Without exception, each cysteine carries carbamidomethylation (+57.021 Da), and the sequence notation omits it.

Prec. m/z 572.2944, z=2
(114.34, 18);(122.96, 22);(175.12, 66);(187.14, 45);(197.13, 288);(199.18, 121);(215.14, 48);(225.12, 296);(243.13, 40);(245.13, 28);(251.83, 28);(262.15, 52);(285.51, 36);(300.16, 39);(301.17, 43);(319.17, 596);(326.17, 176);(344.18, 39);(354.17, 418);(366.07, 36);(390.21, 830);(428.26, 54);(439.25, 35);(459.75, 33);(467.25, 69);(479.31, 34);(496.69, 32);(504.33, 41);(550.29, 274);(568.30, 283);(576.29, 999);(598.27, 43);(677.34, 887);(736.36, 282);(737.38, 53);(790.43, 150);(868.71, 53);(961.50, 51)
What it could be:
1) (pyro)-QLELTWAGSR (99%)
Mods: cyclisation to pyroglutamate on the N-terminus; Molecular formula: C51H78N14O16; Theoretical neutral mass: 1142.5720 Da; Error: +1.9 ppm; Matched intensity: 85%; Protein: Ephrin type-A receptor 1 (EPHA1, P21709); Location: 462-471; Measured neutral mass: 1142.574 Da
Labelled peaks: {"y1+": 175.12, "y2+": 262.15, "y3+": 319.17, "y4+": 390.21, "y5+": 576.29, "y6+": 677.34, "y7+": 790.43, "b2+": 225.12, "b3+": 354.17, "b4+": 467.25, "b5+": 568.30, "y2-NH3+": 245.13, "y3-H2O+": 301.17, "b5-H2O+": 550.29, "a2+": 197.13, "a3+": 326.17, "a4+": 439.25, "internal LT-CO": 187.14, "internal LT": 215.14, "internal LE": 243.13, "internal ELT": 344.18}

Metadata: Sample: Homo sapiens. Proteolysis: trypsin. The spectra were recorded with HCD fragmentation.